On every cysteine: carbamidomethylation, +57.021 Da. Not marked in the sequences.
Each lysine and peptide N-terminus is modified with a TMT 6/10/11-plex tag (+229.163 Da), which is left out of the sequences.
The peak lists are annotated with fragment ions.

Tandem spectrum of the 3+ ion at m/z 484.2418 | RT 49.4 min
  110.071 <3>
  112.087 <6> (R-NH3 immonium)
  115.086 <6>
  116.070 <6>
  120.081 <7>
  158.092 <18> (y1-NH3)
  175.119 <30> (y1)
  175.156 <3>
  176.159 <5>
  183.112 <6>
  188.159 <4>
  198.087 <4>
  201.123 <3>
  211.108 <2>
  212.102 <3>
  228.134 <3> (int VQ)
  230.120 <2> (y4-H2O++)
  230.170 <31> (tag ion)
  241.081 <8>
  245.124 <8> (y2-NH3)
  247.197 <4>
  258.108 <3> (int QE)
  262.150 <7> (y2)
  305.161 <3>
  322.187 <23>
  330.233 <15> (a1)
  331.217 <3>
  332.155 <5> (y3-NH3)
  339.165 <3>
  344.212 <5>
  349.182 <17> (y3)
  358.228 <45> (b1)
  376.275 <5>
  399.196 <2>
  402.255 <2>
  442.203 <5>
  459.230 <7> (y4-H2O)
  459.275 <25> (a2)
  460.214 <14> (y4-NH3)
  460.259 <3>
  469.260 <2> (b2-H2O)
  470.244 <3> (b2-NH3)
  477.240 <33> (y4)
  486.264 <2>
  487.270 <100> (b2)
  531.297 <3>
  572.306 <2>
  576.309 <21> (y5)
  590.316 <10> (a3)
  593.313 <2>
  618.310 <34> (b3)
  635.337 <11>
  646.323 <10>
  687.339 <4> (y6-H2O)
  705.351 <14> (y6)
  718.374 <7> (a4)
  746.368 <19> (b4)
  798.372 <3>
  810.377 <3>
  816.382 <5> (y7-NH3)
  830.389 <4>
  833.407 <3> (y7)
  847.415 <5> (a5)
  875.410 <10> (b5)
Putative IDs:
1. QEMQEVQSSR | 99%
Formula: C55[13C]4H100N17[15N]O22S; Calculated mass: 1449.7085 Da; Precursor error: -3.4 ppm; Matched intensity: 76%; Protein: Heterogeneous nuclear ribonucleoproteins A2/B1 (HNRNPA2B1, P22626); Location: 191-200; Species: Homo sapiens; Observed mass: 1449.704 Da; Order not shown by the fragments: none

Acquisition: Organism(s): Homo sapiens. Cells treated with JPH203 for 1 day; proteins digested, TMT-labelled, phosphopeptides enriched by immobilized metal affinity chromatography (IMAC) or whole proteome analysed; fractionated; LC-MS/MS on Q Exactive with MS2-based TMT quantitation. The sample: strain: KKU-213; material: biliary tract cancer cells; extract: whole proteome. Protein digestion was performed with trypsin. Analysis was carried out on Q Exactive.